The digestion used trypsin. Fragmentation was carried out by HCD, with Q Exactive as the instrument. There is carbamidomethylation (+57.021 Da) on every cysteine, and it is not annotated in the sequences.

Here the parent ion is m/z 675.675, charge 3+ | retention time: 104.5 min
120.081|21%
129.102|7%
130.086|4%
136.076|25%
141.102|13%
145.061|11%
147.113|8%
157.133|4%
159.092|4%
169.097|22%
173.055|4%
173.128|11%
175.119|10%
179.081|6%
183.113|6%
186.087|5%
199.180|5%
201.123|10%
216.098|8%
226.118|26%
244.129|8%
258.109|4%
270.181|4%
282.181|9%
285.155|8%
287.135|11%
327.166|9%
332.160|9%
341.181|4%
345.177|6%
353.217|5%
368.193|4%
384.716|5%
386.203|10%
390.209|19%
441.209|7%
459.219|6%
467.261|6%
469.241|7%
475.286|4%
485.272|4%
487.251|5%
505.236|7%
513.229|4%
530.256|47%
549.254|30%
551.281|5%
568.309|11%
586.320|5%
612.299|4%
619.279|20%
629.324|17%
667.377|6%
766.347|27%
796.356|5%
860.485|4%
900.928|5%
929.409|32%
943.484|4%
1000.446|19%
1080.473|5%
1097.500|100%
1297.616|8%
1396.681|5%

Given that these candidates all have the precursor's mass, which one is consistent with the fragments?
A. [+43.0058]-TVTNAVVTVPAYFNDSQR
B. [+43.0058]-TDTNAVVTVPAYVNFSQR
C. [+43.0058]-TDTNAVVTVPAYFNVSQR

Answer: A

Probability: 90%
Fragment matches: 175.119 y1; 390.209 y3; 505.236 y4; 619.279 y5; 766.347 y6; 929.409 y7; 1000.446 y8; 1097.500 y9; 549.254 y9²⁺; 1297.616 y11; 1396.681 y12; 145.061 b1; 244.129 b2; 345.177 b3; 459.219 b4; 530.256 b5; 629.324 b6; 1080.473 y9-NH3; 226.118 b2-H2O; 327.166 b3-H2O; 441.209 b4-H2O; 513.229 b5-NH3; 612.299 b6-NH3; 141.102 int PA-CO; 169.097 int PA; 173.128 int VT-CO; 183.113 int VT-H2O; 186.087 int NA; 201.123 int VT; 216.098 int TN; 270.181 int AVV; 285.155 int NAV; 287.135 int TNA; 332.160 int PAY; 386.203 int VTNA; 120.081 imm F; 136.076 imm Y